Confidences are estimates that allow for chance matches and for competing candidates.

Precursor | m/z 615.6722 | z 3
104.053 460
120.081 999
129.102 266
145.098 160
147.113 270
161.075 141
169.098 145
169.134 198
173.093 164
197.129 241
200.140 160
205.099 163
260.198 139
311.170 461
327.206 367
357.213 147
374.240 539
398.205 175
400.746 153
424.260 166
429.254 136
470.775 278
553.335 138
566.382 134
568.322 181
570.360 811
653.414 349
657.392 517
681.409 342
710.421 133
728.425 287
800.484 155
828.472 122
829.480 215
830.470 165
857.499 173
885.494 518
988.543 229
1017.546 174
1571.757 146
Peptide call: DKRPAIFGMTASPVNLK
Posterior probability: 0.99
Modifications: none
Theoretical neutral mass: 1843.9978 Da
Mass error: -1.7 ppm
Share of listed intensity explained: 76%
Cleavages seen: 11 of 16
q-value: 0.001
Precursor neutral mass: 1843.995 Da
Residues the ladder does not order: D1-A5, P13-V14
Fragment assignments:
immonium M: 104.053
immonium F: 120.081
y1-H2O+: 129.102
int(TA-CO): 145.098
y1+: 147.113
int(PA): 169.098
int(PV-CO): 169.134
int(TA): 173.093
int(PV): 197.129
int(FG): 205.099
y2+: 260.198
int(PVN): 311.170
y3-NH3+: 357.213
y3+: 374.240
int(SPVN): 398.205
y5-NH3+: 553.335
b5+: 568.322
y5+: 570.360
y6+: 657.392
b6+: 681.409
y7-H2O+: 710.421
y7+: 728.425
b7+: 828.472
y8+: 829.480
a8+: 857.499
b8+: 885.494
y10+: 1017.546

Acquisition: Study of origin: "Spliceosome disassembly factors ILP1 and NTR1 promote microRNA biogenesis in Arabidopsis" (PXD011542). The sample comes from Arabidopsis thaliana. Sample conditions: material: flowers; genotype: ILP1-GFP transgenic; treatment: pull-down with ILP1-GFP bait; extract: GFP-Trap immunoprecipitate. Digestion protease: trypsin. Setup: LTQ Orbitrap Elite, HCD.